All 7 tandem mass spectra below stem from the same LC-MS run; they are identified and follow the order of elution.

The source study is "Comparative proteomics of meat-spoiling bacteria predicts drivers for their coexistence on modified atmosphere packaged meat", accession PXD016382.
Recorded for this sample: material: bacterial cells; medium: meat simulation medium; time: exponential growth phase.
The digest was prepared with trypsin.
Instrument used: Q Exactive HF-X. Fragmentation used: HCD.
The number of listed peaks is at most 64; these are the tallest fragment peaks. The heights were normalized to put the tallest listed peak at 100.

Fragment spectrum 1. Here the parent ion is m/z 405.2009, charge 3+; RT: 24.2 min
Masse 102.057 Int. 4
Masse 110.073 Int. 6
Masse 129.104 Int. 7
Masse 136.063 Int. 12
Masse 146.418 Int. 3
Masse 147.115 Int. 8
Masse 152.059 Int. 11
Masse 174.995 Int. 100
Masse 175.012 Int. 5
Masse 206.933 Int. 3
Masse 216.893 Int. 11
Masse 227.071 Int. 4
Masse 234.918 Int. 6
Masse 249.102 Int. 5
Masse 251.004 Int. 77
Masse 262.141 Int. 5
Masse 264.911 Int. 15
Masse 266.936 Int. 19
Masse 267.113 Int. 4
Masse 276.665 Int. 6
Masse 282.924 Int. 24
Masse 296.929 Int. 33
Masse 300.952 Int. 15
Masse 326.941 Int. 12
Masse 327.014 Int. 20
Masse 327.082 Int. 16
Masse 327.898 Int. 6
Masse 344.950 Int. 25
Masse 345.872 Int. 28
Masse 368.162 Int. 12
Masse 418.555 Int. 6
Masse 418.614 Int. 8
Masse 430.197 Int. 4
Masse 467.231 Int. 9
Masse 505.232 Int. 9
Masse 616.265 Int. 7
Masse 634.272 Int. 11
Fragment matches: y_1 at 147.115, y_2 at 262.141, y_4 at 505.232, y_5 at 634.272, b_3 at 368.162, b_4 at 467.231, y_1-H2O at 129.104, y_5-H2O at 616.265, E immonium at 102.057, H immonium at 110.073
Suggested sequence: TEHVIEDQDK - 90%
Theoretical neutral mass: 1212.5622 Da | Taxon: Brochothrix thermosphacta

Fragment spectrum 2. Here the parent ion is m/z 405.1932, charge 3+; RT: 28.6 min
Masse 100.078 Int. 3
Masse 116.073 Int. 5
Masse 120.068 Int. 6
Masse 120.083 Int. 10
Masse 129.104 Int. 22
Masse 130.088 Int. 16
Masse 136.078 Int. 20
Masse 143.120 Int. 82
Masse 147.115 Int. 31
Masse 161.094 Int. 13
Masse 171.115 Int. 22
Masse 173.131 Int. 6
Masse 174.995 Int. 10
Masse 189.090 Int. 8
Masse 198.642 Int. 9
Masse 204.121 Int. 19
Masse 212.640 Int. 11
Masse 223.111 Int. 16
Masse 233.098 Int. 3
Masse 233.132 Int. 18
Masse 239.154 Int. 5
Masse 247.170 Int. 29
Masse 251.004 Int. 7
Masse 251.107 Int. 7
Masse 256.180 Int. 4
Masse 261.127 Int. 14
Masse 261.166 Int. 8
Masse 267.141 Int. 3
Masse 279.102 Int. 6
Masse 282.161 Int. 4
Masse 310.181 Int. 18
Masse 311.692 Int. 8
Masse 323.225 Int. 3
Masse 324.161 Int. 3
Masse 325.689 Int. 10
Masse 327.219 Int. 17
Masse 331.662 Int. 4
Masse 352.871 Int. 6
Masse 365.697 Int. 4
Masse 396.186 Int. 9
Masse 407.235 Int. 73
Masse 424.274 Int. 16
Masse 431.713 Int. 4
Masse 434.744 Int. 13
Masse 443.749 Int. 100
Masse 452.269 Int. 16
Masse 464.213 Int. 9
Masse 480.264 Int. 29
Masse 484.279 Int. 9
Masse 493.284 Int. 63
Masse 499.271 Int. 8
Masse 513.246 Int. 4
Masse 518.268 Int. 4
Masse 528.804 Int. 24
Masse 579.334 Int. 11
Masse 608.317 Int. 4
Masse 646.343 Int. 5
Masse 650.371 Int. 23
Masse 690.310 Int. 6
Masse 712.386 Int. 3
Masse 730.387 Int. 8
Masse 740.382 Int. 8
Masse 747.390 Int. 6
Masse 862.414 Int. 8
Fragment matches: y_1 at 147.115, y_4 at 499.271, y_5 at 646.343, y_6 at 747.390, y_7 at 862.414, y_7++ at 431.713, y_8++ at 513.246, b_2 at 189.090, y_1-H2O at 129.104, y_1-NH3 at 130.088, a_2 at 161.094, a_3 at 324.161, F immonium at 120.083, Y immonium at 136.078
Suggested sequence: TSYDTFSHQK - 90%
Theoretical neutral mass: 1212.5411 Da

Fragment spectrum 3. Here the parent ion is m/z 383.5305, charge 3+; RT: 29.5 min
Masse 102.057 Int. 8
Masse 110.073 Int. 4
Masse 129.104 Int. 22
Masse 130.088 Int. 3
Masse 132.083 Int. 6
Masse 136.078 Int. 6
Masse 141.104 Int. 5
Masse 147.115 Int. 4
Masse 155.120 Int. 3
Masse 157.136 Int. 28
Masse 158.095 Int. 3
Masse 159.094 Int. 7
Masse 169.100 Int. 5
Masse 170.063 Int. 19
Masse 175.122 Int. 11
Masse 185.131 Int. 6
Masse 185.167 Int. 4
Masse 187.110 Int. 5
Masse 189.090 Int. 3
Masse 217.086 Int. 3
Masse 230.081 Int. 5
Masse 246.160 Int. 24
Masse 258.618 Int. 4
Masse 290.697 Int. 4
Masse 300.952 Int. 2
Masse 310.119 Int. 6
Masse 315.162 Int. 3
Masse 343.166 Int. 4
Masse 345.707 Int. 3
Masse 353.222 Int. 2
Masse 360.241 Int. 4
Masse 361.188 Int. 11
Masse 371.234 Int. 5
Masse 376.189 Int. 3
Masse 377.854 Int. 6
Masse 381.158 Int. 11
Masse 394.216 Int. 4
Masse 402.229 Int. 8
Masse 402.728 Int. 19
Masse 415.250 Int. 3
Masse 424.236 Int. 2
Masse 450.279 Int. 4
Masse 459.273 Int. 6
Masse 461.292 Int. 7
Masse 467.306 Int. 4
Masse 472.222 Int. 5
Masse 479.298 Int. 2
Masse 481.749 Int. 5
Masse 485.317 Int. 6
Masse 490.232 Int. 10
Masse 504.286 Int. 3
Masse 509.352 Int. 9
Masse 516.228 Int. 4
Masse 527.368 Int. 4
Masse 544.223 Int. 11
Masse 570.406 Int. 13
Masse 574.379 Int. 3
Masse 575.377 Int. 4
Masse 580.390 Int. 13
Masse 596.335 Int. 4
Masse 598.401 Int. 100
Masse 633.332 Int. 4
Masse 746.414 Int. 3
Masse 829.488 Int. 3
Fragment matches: y_1 at 147.115, y_3 at 376.189, y_4 at 504.286, y_5 at 633.332, y_6 at 746.414, y_7++ at 424.236, y_8++ at 481.749, y_1-H2O at 129.104, y_1-NH3 at 130.088, prec-NH3+++ at 377.854, E immonium at 102.057, W immonium at 159.094
Suggested sequence: WDTLEKNDK - 90%
Theoretical neutral mass: 1147.5510 Da | Taxon: Brochothrix thermosphacta

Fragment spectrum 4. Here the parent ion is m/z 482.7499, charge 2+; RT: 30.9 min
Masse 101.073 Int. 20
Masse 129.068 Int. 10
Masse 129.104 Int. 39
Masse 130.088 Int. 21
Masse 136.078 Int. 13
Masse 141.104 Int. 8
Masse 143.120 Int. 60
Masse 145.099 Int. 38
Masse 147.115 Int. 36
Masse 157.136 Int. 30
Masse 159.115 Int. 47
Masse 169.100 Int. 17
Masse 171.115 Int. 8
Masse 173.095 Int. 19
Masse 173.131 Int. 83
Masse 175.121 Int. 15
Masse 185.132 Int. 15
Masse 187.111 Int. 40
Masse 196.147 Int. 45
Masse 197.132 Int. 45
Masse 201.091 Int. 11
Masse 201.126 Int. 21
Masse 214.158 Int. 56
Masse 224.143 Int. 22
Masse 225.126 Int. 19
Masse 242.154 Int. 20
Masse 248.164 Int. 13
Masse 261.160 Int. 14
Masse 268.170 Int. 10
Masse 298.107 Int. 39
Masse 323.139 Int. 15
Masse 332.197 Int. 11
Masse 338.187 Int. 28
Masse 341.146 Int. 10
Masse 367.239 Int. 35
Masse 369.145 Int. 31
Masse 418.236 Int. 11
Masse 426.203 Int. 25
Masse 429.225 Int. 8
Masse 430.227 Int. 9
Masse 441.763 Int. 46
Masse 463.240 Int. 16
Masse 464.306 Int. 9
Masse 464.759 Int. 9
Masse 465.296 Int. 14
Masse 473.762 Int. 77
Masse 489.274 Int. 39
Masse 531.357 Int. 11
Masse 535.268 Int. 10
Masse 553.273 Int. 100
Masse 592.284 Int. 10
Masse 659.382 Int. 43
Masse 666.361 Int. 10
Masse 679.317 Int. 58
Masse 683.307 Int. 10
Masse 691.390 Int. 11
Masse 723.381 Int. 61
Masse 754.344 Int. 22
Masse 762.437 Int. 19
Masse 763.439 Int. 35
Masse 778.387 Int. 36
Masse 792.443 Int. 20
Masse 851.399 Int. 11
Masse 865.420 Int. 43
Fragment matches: y_1 at 147.115, y_2 at 261.160, y_3 at 332.197, y_4 at 463.240, y_5 at 592.284, y_6 at 679.317, y_7 at 778.387, y_8 at 865.420, b_2 at 187.111, y_1-H2O at 129.104, y_1-NH3 at 130.088, b_2-H2O at 169.100, b_3-H2O at 268.170, a_2 at 159.115
Suggested sequence: VSVSEMANK - 99%
Theoretical neutral mass: 963.4695 Da | Taxon: Brochothrix thermosphacta

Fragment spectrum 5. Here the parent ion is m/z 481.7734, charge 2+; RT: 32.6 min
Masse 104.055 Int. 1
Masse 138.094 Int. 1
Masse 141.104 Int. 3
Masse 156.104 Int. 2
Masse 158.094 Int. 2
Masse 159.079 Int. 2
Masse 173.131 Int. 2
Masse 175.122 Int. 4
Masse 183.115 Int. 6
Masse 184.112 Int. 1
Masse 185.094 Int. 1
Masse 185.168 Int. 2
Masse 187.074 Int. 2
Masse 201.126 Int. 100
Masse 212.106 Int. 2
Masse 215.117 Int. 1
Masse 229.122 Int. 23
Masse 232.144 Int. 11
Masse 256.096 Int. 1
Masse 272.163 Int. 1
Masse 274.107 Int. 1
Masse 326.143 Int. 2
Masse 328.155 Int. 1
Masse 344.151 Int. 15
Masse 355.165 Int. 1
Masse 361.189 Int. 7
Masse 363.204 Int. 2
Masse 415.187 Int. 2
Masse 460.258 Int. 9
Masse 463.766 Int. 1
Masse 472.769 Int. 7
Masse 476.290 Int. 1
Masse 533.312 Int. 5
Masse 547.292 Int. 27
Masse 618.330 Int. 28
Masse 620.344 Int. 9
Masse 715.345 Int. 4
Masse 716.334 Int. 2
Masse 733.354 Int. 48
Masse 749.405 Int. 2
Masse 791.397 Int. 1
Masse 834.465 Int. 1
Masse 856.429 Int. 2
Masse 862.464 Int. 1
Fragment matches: y_1 at 175.122, y_3 at 363.204, y_4 at 476.290, y_5 at 533.312, y_6 at 620.344, y_1-NH3 at 158.094, b_2-H2O at 212.106, prec-H2O++ at 472.769
Suggested sequence: QTLSGITSR - 90%
Theoretical neutral mass: 961.5193 Da
Apparently also in the isolation window: DLDASVEGR [z=2] - b_2 at 229.122, y_2 at 232.144, b_3 at 344.151, y_3 at 361.189, b_4 at 415.187, y_4 at 460.258, y_5 at 547.292, y_6 at 618.330, y_7 at 733.354

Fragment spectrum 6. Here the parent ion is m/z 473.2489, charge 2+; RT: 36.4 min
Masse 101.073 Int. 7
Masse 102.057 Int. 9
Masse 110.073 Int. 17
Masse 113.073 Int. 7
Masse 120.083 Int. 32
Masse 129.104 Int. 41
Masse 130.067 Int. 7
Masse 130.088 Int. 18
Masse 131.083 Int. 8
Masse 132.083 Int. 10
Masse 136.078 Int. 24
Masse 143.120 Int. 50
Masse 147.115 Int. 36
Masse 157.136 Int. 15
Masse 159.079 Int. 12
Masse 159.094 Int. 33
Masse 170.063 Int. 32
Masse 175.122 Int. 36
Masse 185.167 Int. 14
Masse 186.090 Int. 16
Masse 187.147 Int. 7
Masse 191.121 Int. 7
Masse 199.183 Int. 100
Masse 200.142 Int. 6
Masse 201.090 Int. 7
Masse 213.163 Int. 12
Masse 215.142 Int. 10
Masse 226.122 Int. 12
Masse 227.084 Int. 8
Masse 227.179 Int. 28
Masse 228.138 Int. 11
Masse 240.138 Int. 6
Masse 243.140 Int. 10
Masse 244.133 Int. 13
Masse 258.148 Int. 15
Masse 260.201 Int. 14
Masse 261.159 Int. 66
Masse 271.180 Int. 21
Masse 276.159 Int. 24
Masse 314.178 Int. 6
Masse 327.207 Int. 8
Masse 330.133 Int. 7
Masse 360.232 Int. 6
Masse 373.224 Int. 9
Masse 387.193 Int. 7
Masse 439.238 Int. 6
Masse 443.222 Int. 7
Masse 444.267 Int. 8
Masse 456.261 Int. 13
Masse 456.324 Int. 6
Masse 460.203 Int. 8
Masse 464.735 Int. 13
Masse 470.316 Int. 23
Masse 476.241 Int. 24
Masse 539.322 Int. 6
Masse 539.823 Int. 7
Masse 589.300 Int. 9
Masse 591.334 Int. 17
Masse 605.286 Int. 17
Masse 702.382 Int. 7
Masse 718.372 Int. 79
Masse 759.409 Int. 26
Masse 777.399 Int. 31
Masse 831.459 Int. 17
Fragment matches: y_1 at 147.115, y_2 at 276.159, y_5 at 589.300, y_6 at 702.382, y_7 at 759.409, y_1-H2O at 129.104, y_1-NH3 at 130.088, y_2-H2O at 258.148, prec-NH3++ at 464.735, Q immonium at 101.073, E immonium at 102.057, W immonium at 159.094
Suggested sequence: WGLNQAEK - 99%
Theoretical neutral mass: 944.4716 Da | Taxon: Brochothrix thermosphacta
Apparently also in the isolation window: IILEAEEK [z=2] - b_2 at 227.179, y_4 at 476.241, y_5 at 605.286, y_6 at 718.372, y_7 at 831.459

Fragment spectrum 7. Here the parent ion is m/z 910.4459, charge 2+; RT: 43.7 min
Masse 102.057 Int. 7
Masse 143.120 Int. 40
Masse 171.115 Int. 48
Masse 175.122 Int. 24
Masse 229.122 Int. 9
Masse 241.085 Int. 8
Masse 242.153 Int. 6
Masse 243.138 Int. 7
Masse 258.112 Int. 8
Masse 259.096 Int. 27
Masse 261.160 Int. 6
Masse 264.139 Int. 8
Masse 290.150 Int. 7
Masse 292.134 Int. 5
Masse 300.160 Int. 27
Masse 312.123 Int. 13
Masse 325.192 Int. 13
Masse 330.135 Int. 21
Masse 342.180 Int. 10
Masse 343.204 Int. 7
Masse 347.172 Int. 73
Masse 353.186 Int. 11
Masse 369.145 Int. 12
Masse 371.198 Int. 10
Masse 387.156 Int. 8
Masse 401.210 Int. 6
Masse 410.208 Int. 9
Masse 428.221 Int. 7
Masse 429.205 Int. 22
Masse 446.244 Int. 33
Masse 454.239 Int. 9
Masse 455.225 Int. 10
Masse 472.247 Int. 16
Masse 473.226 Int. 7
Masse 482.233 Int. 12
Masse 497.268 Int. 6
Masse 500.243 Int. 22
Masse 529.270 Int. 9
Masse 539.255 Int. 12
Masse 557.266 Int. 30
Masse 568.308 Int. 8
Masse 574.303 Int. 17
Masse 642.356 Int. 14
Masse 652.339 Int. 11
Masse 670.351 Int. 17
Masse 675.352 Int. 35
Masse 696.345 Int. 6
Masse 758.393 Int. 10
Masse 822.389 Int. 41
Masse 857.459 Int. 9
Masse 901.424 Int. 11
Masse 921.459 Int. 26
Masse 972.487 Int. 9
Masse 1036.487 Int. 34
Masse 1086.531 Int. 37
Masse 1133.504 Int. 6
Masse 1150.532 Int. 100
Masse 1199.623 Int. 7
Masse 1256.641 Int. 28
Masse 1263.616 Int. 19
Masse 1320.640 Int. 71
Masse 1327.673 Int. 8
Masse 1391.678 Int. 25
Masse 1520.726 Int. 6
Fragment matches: y_1 at 175.122, y_2 at 290.150, y_3 at 347.172, y_4 at 446.244, y_5 at 574.303, y_6 at 675.352, y_7 at 822.389, y_8 at 921.459, y_9 at 1036.487, y_10 at 1150.532, y_11 at 1263.616, y_12 at 1320.640, y_13 at 1391.678, y_13++ at 696.345, y_14 at 1520.726, b_2 at 171.115, b_3 at 300.160, b_4 at 429.205, b_5 at 500.243, b_6 at 557.266, b_7 at 670.351, y_7-CH4SO at 758.393, y_8-CH4SO at 857.459, y_9-CH4SO at 972.487, y_10-CH4SO at 1086.531, y_10-NH3 at 1133.504, y_11-CH4SO at 1199.623, y_12-CH4SO at 1256.641, y_13-CH4SO at 1327.673, b_5-H2O at 482.233, b_6-H2O at 539.255, b_7-H2O at 652.339, a_2 at 143.120, a_4 at 401.210, a_5 at 472.247, a_6 at 529.270, a_7 at 642.356, EE-H2O internal at 241.085, AGI internal at 242.153, LE internal at 243.138, EAG internal at 258.112, EE internal at 259.096, EEA-H2O internal at 312.123, EEA internal at 330.135, EAGI internal at 371.198, EEAG internal at 387.156, E immonium at 102.057
Suggested sequence: GLEEAGINDVM[+15.9949]TQVGDR - 99%
Theoretical neutral mass: 1818.8418 Da | Taxon: Brochothrix thermosphacta